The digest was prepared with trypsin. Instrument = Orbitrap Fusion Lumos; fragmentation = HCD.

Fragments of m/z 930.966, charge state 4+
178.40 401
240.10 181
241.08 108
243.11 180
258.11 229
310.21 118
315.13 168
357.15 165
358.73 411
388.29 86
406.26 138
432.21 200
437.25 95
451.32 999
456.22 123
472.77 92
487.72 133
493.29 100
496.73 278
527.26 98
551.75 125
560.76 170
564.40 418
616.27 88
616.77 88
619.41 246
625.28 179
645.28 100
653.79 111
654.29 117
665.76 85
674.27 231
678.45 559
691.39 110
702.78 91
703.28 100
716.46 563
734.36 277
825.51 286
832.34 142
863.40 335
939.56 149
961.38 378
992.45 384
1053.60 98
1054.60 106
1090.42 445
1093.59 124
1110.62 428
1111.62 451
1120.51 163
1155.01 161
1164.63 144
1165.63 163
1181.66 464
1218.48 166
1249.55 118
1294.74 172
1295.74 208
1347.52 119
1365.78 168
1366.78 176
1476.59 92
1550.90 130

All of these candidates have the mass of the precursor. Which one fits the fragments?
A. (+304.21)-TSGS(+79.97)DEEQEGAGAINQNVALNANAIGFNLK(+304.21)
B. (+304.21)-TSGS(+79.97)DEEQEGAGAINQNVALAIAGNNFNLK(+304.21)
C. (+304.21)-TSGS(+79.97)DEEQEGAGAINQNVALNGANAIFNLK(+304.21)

(+304.21)-TSGS(+79.97)DEEQEGAGAINQNVALAIAGNNFNLK(+304.21), option B. Matched b and y ions: 12 for A, 17 for B and 12 for C.

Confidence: very likely
Close rivals: (+304.21)-TS(+79.97)GSDEEQEGAGAINQNVALAIAGNNFNLK(+304.21) [long shot]
Matched peaks (top candidate):
451.32,y1
564.40,y2
678.45,y3
825.51,y4
939.56,y5
1053.60,y6
1110.62,y7
1181.66,y8
1294.74,y9
1365.78,y10
406.26,b1
493.29,b2
832.34,b5
961.38,b6
1090.42,b7
1218.48,b8
1347.52,b9
1093.59,y7-17
1164.63,y8-17
734.36,b5-98
863.40,b6-98
992.45,b7-98
1120.51,b8-98
1249.55,b9-98
240.10,int EQ-18
243.11,int NQ
258.11,int EQ
315.13,int QEG
357.15,int NQN
456.22,int NQNV
1054.60,y6 13C
1111.62,y7 13C
1165.63,y8-17 13C
1295.74,y9 13C
1366.78,y10 13C